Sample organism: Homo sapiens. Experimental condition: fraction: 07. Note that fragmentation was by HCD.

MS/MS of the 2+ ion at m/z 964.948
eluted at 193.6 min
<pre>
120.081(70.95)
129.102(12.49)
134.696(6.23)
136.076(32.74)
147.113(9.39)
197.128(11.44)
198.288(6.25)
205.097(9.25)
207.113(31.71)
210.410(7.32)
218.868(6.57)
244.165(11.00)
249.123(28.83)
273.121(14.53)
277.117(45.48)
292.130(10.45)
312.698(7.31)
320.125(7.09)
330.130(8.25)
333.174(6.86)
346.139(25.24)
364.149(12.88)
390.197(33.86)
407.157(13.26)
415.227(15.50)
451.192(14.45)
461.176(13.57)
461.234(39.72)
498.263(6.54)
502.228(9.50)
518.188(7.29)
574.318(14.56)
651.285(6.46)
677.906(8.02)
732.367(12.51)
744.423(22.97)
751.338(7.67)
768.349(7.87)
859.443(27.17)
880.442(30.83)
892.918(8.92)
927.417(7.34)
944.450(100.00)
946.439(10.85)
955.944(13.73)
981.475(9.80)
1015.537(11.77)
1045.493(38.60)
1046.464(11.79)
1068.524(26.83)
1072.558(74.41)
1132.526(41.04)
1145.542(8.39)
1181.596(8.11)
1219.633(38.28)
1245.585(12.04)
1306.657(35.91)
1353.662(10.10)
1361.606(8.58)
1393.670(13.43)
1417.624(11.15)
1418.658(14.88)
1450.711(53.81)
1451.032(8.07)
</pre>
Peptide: GSGGGYGSSFGGVDGLLAGGEK
Conf.: 90%
Molecular formula: C82H125N23O31; Monoisotopic mass: 1927.8912 Da; Matched intensity: 43%; Organism: Homo sapiens; Neutral mass: 1927.881 Da
Marked peaks: 120.081 (immonium F), 129.102 (y1-H2O), 136.076 (immonium Y), 147.113 (y1), 205.097 (int FG), 292.130 (int SFG), 333.174 (y3), 390.197 (y4), 461.176 (b6-H2O), 461.234 (y5), 574.318 (y6), 744.423 (y8), 859.443 (y9), 892.918 (y20 2+), 955.944 (precursor-H2O 2+), 1015.537 (y11), 1072.558 (y12), 1219.633 (y13), 1306.657 (y14), 1450.711 (y16)